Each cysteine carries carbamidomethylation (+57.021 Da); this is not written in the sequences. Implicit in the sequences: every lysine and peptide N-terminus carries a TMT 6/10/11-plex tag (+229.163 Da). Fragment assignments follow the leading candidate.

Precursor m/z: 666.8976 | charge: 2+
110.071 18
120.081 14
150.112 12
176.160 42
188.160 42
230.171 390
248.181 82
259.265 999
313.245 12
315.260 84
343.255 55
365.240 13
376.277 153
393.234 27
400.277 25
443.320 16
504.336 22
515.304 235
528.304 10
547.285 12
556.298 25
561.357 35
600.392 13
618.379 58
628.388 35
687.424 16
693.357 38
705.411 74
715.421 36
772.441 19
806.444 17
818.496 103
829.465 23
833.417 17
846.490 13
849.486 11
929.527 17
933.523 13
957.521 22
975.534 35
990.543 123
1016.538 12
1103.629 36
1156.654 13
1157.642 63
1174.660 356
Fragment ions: y1+ 376.277; y2+ 504.336; y3+ 561.357; y4+ 618.379; y5+ 705.411; y6+ 818.496; y7+ 933.523; y8+ 990.543; b1+ 343.255; b2+ 400.277; b3+ 515.304; b4+ 628.388; b5+ 715.421; b6+ 772.441; b7+ 829.465; b8+ 957.521; a1+ 315.260; a4+ 600.392; a5+ 687.424; a8+ 929.527; intact tag 230.171
First choice: IGDLSGGQK
Probability: 0.99
Other contenders: none close
Error: -0.6 ppm
Intensity explained: 45%
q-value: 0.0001
Source protein: High-affinity zinc uptake system ATP-binding protein ZnuC (znuC, O34946)
Precursor neutral mass: 1331.781 Da

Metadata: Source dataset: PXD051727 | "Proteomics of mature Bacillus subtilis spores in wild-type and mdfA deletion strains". The sample derives from Bacillus subtilis PY79. Recorded for this sample: strain: PY79; material: mature spores; extract: high pH reversed-phase peptide fraction; fraction: 5. Proteins were proteolysed with trypsin. The peptides were measured on Orbitrap Fusion.